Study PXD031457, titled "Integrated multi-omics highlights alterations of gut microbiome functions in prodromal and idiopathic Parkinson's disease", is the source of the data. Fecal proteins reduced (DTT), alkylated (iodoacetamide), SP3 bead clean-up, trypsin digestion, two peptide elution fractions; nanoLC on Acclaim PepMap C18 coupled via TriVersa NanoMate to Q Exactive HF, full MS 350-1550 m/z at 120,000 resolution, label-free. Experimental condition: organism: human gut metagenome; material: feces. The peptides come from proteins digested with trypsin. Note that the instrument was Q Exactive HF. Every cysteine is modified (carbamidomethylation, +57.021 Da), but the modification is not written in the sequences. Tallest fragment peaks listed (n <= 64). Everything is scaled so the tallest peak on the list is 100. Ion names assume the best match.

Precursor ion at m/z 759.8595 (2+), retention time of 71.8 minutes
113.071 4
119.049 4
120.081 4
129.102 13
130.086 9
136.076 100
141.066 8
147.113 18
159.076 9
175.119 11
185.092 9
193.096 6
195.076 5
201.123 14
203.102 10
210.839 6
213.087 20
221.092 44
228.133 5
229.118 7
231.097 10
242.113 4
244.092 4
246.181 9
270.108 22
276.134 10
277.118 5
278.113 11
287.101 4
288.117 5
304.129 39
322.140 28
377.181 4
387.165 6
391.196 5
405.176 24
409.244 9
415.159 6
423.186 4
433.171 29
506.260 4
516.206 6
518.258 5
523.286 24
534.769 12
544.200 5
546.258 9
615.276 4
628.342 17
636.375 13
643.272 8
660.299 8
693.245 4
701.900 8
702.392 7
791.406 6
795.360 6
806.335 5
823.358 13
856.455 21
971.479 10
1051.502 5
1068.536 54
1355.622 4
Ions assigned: 136.08 is immonium Y | 1068.54 is y9 | 221.09 is b2 | 304.13 is b3-H2O | 433.17 is b4-H2O | 322.14 is b3 | 523.29 is y4 | 270.11 is int. PDG | 856.46 is y7 | 213.09 is int. PD | 147.11 is y1 | 129.10 is y1-H2O | 636.38 is y5 | 534.77 is y9 2+ | 278.11 is int. NY | 971.48 is y8 | 203.10 is int. TE-CO | 231.10 is int. TE | 185.09 is int. PD-CO | 130.09 is y1-NH3 | 409.24 is y3 | 159.08 is int. GT | 546.26 is int. PDGYI | 246.18 is y2 | 660.30 is int. PDGYIN | 141.07 is int. GT-H2O | 193.10 is a2 | 391.20 is int. YIN | 228.13 is int. IN | 1051.50 is y9-NH3 | 288.12 is int. GTE | 377.18 is int. NYV | 506.26 is y4-NH3
Proposed peptides:
* YGTEPDGYINYVK (0.99)
Modified residues: none | Calculated mass: 1517.7038 Da | Precursor mass error: +0.4 ppm | Bond coverage: 10 of 12 | Neutral mass: 1517.704 Da | Residues whose order the peaks leave open: Y1-G2, G7-Y8